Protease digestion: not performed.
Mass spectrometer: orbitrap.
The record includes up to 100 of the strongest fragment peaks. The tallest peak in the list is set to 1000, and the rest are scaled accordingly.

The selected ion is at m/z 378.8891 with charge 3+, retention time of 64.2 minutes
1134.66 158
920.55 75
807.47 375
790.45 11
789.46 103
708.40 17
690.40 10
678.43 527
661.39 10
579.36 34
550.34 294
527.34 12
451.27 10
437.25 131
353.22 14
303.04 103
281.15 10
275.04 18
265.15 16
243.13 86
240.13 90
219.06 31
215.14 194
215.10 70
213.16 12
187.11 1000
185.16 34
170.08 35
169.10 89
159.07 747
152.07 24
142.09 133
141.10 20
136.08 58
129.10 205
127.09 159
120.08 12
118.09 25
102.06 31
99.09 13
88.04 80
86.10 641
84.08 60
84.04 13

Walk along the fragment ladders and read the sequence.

In neutral form, the 3+ precursor at m/z 378.8891 has a mass of 1133.645 Da.

y fragments, read from the C-terminus, starting with one water and one proton (19.018):
y1 118.09: +99.07 = V
y2 281.15: +163.06 = Y
y3 437.25: +156.10 = R
y4 550.34: +113.09 = L/I
y5 678.43: +128.09 = K
y6 807.47: +129.04 = E
y7 920.55: +113.08 = L/I
The whole peptide (MH+) lies 214.10 above the last y ion, matching a mass that would fit D + V

Result: [214.10 Da]LEKLRYV, incomplete where a mass is shown. Leu and Ile weigh the same, so both are written L.

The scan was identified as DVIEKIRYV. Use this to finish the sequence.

Gap 214.10 -> DV (214.095)
Peptide mass: 1133.644 Da (calculated).

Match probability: 99%
Fragment assignments:
187.11,a2
86.10,immonium L/I
678.43,y5
807.47,y6
550.34,y4
215.14,IE-CO internal
1134.66,precursor
437.25,y3
789.46,y6-H2O
243.13,IE internal
88.04,a1
920.55,y7
215.10,b2
84.08,immonium K-NH3
136.08,immonium Y
185.16,VI-CO internal
102.06,immonium E
118.09,y1
84.04,immonium E-H2O
213.16,VI internal
790.45,y6-NH3
281.15,y2